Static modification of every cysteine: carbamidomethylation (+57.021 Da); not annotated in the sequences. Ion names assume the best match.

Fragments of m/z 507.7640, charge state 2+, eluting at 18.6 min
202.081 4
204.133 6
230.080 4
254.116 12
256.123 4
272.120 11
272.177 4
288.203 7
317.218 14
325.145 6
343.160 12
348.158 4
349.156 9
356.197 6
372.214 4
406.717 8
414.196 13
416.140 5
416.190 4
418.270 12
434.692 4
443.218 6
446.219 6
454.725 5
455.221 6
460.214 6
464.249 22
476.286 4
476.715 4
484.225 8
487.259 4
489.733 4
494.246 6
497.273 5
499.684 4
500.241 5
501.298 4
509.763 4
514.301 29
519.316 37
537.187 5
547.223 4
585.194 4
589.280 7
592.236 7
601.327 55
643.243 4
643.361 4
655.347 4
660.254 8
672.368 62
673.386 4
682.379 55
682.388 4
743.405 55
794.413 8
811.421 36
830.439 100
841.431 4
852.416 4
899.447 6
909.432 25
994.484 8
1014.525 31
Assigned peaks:
y2 +IR 288.203
y4 +PE 514.301
y5 +S 601.327
y6 +A 672.368
y7 +A 743.405
y8 +S 830.439
y9(2+) +P 464.249
b3 +SPS 272.120
b4 +A 343.160
b5 +A 414.196
y4-NH3 497.273
y6-NH3 655.347
y8-H2O(2+) 406.717
b3-H2O 254.116
b4-H2O 325.145
parent 1014.525
Proposed sequence: SPSAASPEIR [firm]
Formula: C42H71N13O16
Calculated mass: 1013.5142 Da
Precursor mass error: -0.7 ppm
Bond coverage: 7 of 9
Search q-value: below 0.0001
Organism: Caulobacter vibrioides
Neutral mass: 1013.513 Da
Residues the ladder does not order: P7-E8, I9-R10
Another precursor seems to contribute: NSEYTTIGK [z=2] - b2 202.081, y2 204.133, y3 317.218, y5 519.316, y6 682.379, y7 811.421

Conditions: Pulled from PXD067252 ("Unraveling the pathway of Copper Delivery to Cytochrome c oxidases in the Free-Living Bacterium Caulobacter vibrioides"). The sample was taken from Caulobacter vibrioides NA1000. Recorded for this sample: strain: NA1000; material: whole cells. The proteins were cleaved with trypsin. Spectrometer: timsTOF Pro.